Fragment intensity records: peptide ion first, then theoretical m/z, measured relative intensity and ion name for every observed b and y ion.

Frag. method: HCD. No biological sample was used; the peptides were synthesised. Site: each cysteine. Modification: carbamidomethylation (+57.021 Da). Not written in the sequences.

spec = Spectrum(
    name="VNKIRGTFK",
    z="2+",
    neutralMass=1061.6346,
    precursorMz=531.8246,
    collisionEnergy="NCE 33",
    peak_list={147.113: (100, "y1"), 214.119: (11, "b2"), 294.181: (13, "y2"), 342.214: (3, "b3"), 425.269: (25, "y7 2+"), 452.250: (6, "y4"), 455.298: (6, "b4"), 458.772: (4, "b8 2+"), 482.290: (77, "y8 2+"), 608.352: (18, "y5"), 611.399: (3, "b5"), 721.436: (58, "y6"), 769.468: (11, "b7"), 849.531: (51, "y7"), 916.536: (17, "b8"), 963.573: (28, "y8")}
)

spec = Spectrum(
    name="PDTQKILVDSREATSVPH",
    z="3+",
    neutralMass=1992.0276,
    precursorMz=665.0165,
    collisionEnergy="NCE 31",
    peak_list={156.077: (43, "y1"), 213.087: (11, "b2"), 253.130: (100, "y2"), 314.135: (7, "b3"), 352.198: (2, "y3"), 442.193: (9, "b4"), 492.249: (42, "y9 2+"), 549.762: (1, "y10 2+"), 570.288: (9, "b5"), 599.297: (3, "y11 2+"), 627.346: (1, "b11 2+"), 655.839: (10, "y12 2+"), 683.372: (9, "b6"), 712.381: (8, "y13 2+"), 727.386: (2, "b13 2+"), 776.428: (7, "y14 2+"), 777.910: (5, "b14 2+"), 796.456: (4, "b7"), 821.426: (25, "b15 2+"), 840.457: (3, "y15 2+"), 870.960: (23, "b16 2+"), 890.981: (2, "y16 2+"), 895.525: (3, "b8"), 919.486: (2, "b17 2+"), 948.495: (2, "y17 2+"), 1010.552: (9, "b9"), 1310.670: (2, "y12")}
)

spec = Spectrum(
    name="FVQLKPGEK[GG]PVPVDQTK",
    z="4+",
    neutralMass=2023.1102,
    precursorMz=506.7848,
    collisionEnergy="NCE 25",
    peak_list={147.113: (1, "y1"), 247.144: (22, "b2"), 344.187: (45, "y6 2+"), 375.203: (11, "b3"), 381.217: (1, "b9 3+"), 413.568: (1, "b10 3+"), 442.248: (2, "y8 2+"), 446.591: (16, "b11 3+"), 478.942: (3, "b12 3+"), 488.287: (4, "b4"), 491.246: (15, "y4"), 563.317: (1, "y9 2+"), 571.322: (2, "b9 2+"), 590.314: (12, "y5"), 593.332: (7, "y15 3+"), 616.382: (2, "b5"), 626.355: (3, "y16 3+"), 626.676: (3, "b16 3+"), 669.382: (10, "b11 2+"), 687.367: (100, "y6"), 704.875: (5, "y12 2+"), 786.436: (1, "y7"), 825.465: (1, "y14 2+"), 883.488: (5, "y8")}
)

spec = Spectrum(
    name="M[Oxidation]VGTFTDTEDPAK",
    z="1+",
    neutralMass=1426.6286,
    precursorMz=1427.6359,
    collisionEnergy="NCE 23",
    peak_list={315.203: (5, "y3"), 430.230: (6, "y4"), 559.272: (3, "y5"), 653.296: (3, "b6"), 660.320: (23, "y6"), 768.323: (4, "b7"), 775.347: (7, "y7"), 869.371: (3, "b8"), 876.395: (7, "y8"), 998.414: (9, "b9"), 1023.463: (6, "y9"), 1113.440: (100, "b10"), 1181.532: (9, "y11"), 1281.530: (5, "b12")}
)

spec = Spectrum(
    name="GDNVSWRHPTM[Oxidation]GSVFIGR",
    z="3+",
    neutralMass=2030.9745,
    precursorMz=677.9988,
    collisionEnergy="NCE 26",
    peak_list={287.099: (27, "b3"), 386.167: (9, "b4"), 540.779: (55, "y10 2+"), 575.773: (9, "b10 2+"), 687.359: (18, "y12 2+"), 735.415: (9, "y7"), 780.399: (36, "y13 2+"), 815.379: (18, "b7"), 823.915: (100, "y14 2+"), 873.449: (9, "y15 2+"), 882.450: (9, "y8"), 952.438: (36, "b8")}
)

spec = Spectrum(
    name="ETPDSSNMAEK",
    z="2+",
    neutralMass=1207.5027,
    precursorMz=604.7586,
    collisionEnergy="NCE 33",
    peak_list={147.113: (14, "y1"), 231.098: (8, "b2"), 276.155: (6, "y2"), 347.193: (8, "y3"), 478.233: (7, "y4"), 489.713: (100, "y9 2+"), 592.276: (9, "y5"), 679.308: (12, "y6"), 766.340: (52, "y7"), 881.367: (65, "y8"), 978.420: (55, "y9")}
)

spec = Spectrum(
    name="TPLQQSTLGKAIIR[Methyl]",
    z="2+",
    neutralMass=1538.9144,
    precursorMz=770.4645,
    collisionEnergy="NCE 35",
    peak_list={189.135: (74, "y1"), 199.108: (36, "b2"), 312.192: (28, "b3"), 440.250: (38, "b4"), 486.340: (17, "y4"), 671.456: (54, "y6"), 719.941: (16, "y13 2+"), 784.540: (13, "y7"), 885.588: (27, "y8"), 972.620: (100, "y9"), 1100.679: (79, "y10"), 1228.737: (39, "y11"), 1341.821: (25, "y12")}
)

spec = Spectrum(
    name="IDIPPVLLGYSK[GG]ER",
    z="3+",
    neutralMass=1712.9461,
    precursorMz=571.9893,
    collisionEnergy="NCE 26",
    peak_list={229.118: (10, "b2"), 342.202: (4, "b3"), 398.701: (1, "y5 2+"), 427.212: (1, "y6 2+"), 483.754: (2, "y7 2+"), 546.299: (2, "y3"), 633.331: (4, "y4"), 635.376: (4, "b6"), 638.356: (7, "y10 2+"), 686.883: (100, "y11 2+"), 743.425: (10, "y12 2+"), 748.460: (7, "b7"), 796.395: (3, "y5"), 800.938: (3, "y13 2+"), 853.416: (12, "y6"), 966.500: (4, "y7"), 1079.584: (1, "y8"), 1275.706: (2, "y10")}
)

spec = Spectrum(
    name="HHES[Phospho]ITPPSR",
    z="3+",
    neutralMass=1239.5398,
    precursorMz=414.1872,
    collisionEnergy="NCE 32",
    peak_list={175.119: (20, "y1"), 228.632: (34, "y4 2+"), 262.151: (3, "y2"), 275.125: (31, "b2"), 286.087: (2, "b4 2+"), 359.204: (55, "y3"), 404.168: (5, "b3"), 456.257: (100, "y4"), 557.304: (6, "y5")}
)